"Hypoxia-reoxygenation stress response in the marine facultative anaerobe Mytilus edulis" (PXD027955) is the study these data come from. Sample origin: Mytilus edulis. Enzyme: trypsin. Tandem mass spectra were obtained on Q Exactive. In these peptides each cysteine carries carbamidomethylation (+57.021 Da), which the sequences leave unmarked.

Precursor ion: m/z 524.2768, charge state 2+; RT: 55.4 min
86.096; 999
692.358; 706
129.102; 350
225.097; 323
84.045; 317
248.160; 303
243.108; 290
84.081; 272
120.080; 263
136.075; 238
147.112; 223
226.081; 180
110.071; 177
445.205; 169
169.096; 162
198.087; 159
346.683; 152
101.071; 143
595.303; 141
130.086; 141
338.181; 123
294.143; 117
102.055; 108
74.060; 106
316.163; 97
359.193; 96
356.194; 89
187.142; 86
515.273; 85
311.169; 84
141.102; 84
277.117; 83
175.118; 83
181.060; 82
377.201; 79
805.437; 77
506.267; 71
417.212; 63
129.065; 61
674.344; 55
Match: QNIPAFETK
Posterior probability: 0.99
Modified residues: none
Formula: C47H74N12O15
Cleavages seen: 6 of 8
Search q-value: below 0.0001
Marked peaks:
  86.096 immonium L/I
  692.358 y6
  129.102 y1-18
  225.097 b2-18
  84.045 immonium E-18
  248.160 y2
  243.108 b2
  84.081 immonium K-17
  120.080 immonium F
  147.112 y1
  226.081 b2-17
  445.205 internal PAFE
  169.096 internal PA
  346.683 y6^2+
  101.071 a1
  595.303 y5
  130.086 y1-17
  338.181 b3-18
  102.055 immonium E
  74.060 immonium T
  316.163 internal PAF
  359.193 y3-18
  356.194 b3
  515.273 p-18^2+
  141.102 internal PA-28
  277.117 internal FE
  377.201 y3
  805.437 y7
  506.267 b5-18
  674.344 y6-18